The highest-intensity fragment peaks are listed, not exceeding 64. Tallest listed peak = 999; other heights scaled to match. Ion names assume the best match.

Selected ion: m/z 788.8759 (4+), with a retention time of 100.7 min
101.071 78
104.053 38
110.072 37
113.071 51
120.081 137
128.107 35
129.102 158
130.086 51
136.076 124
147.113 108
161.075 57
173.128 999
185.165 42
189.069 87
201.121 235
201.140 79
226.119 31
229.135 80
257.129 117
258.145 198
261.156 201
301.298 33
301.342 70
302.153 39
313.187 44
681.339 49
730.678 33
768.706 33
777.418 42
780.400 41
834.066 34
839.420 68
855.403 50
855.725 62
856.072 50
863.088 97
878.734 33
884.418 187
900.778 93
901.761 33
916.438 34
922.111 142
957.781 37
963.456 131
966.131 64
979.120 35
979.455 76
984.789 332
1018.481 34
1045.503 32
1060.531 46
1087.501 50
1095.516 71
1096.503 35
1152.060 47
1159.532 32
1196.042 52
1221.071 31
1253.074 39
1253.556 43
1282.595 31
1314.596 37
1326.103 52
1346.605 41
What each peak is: {"y1 +K": 147.113, "y2 +N": 261.156, "y15^2": 839.420, "y19^2": 1095.516, "y19^3": 730.678, "y20^2 +I": 1152.060, "y22^2 +NM[+15.9949]": 1282.595, "y22^3": 855.403, "y23^2 +S": 1326.103, "y23^3": 884.418, "y24^3 +L": 922.111, "y26^3 +GM": 984.789, "b2 +TV": 201.121, "b3 +G": 258.145, "b9": 963.456, "y1-18": 129.102, "y1-17": 130.086, "a2": 173.128, "internal GM-28": 161.075, "internal GM": 189.069, "internal GML": 302.153, "imm(Q)": 101.071, "imm(M)": 104.053, "imm(F)": 120.081, "imm(Y)": 136.076}
Best match: TVGMLSNM[+15.9949]ISFYDMARRAVETTAQSDNK
Estimated confidence: good
Modifications: oxidation on M8; Molecular formula: C131H214N38O46S3; Monoisotopic mass: 3151.4737 Da; Share of listed intensity explained: 66%; Backbone bonds with an ion: 10 of 27; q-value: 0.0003; Taxon: Mus musculus; Residues the ladder does not order: T1-V2, N7-M8, S10-D13, M14-D26

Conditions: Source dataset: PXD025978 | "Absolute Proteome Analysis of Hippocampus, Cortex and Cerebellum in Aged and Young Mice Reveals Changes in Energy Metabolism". The sample analysed here came from Mus musculus. Sample conditions: strain: C57BL/10J; extract: SDS lysate, MED FASP LysC and trypsin digest. Proteolytic enzyme: trypsin. The peptide ions were fragmented by HCD; the mass spectrometer was Q Exactive HF.